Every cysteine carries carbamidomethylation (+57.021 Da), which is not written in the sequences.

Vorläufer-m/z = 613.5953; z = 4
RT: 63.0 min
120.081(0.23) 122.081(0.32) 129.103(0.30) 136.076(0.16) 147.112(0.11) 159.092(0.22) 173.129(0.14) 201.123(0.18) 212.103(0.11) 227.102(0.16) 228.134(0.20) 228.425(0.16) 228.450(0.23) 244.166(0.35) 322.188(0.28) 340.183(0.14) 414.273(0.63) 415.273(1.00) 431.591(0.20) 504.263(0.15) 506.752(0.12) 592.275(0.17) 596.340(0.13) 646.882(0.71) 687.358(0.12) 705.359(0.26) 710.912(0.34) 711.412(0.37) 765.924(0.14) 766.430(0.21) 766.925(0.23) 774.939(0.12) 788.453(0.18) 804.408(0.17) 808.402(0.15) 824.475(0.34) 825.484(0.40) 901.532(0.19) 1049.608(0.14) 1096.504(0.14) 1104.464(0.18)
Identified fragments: 147.112 -> y1 +K, 244.166 -> y2 +P, 825.484 -> y7, 646.882 -> y11++, 431.591 -> y11+++, 710.912 -> y13++ +GA, 774.939 -> y14++ +Q, 824.475 -> y15++ +V, 592.275 -> b5, 705.359 -> b6 +L, 129.103 -> y1-H2O, 766.430 -> y14-NH3++, 212.103 -> b2-H2O, 227.102 -> int(PE), 228.134 -> int(VQ), 120.081 -> imm. F, 711.412 -> y13++ isotope, 766.925 -> y14-NH3++ isotope
Peptide call: TQSFQLVVQGAPELKPNEIKPK
Match confidence: 0.90
Precursor error: -0.5 ppm
Bond coverage: 9 of 21
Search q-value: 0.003
Source protein: Basal cell adhesion molecule (Bcam, Q9ESS6)
Residues: 432-453
Species: Rattus norvegicus
Observed mass: 2450.352 Da

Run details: Organism: Rattus norvegicus. Experimental condition: material: decellularized polycaprolactone fiber reinforced biotube. For digestion, trypsin was used. Instrument: Orbitrap Fusion, HCD.